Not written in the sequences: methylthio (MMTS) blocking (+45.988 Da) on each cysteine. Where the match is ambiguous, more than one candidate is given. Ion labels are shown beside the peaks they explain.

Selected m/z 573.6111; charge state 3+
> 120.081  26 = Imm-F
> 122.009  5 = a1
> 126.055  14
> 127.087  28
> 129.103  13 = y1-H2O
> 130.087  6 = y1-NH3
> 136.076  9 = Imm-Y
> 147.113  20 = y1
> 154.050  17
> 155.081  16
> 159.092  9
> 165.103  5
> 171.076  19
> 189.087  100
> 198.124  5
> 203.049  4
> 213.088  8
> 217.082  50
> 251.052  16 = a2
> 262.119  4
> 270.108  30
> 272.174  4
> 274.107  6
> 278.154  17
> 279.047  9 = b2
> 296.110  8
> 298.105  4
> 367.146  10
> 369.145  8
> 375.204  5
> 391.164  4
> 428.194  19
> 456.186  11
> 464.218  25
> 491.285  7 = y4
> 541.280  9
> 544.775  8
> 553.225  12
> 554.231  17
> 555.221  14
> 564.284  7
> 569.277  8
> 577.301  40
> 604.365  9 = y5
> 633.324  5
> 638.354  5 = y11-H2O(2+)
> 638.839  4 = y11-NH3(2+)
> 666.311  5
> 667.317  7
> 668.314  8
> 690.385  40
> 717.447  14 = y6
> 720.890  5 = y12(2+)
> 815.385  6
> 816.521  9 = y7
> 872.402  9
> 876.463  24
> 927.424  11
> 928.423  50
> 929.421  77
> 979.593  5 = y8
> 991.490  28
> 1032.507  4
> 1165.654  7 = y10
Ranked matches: {"CEFQDAYVLLSEKK": "confident"}
Modified residues: only the fixed ones | Calculated monoisotopic mass: 1717.8055 Da | Matched intensity: 17% | Bond coverage: 8 of 13 | Measured neutral mass: 1717.811 Da
Likely co-fragmented peptide: GPDWILGEMK, charge 2, m/z 573.29; its peaks: 155.081 [b2], 270.108 [b3], 278.154 [y2], 456.186 [b4], 464.218 [y4], 569.277 [b5], 577.301 [y5], 690.385 [y6], 876.463 [y7], 991.490 [y8]

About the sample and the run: Organism(s): Rattus norvegicus. The proteins underwent trypsin digestion. How were the spectra acquired? On Orbitrap Exploris 480, using HCD.